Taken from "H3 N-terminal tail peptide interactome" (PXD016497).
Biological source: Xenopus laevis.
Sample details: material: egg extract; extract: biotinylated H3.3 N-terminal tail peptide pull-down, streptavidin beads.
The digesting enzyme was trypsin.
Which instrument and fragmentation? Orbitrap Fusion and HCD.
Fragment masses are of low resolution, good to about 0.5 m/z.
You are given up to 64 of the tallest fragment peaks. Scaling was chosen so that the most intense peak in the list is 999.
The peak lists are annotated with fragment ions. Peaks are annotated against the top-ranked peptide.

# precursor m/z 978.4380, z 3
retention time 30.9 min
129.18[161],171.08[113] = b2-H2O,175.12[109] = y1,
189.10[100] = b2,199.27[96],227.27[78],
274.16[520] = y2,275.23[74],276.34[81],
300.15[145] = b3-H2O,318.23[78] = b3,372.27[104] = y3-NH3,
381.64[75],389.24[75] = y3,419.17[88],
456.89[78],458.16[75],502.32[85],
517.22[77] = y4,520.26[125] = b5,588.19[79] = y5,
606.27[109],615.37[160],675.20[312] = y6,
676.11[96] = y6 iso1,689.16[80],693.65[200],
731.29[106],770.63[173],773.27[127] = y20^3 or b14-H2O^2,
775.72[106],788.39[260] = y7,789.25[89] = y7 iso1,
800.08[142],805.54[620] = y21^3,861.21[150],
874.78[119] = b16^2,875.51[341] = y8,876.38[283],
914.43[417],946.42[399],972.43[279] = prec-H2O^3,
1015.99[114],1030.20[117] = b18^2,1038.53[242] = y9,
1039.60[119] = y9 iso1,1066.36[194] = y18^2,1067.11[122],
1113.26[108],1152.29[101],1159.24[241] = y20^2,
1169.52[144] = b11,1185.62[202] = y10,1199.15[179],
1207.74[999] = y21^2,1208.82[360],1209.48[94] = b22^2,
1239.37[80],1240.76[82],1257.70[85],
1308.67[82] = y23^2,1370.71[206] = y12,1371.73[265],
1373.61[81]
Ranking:
  TSESDPGQHTEQHEGQFYSLSAQDVR: 99%
Calculated monoisotopic mass: 2932.2860 Da
Error: +2.1 ppm
Bonds covered: 17 of 25
Source protein: Small ribosomal subunit protein mS29 (dap3.L, A0A8J1LJV2)
Position in protein: 48-73
Protein's organism: Xenopus laevis
Neutral mass: 2932.292 Da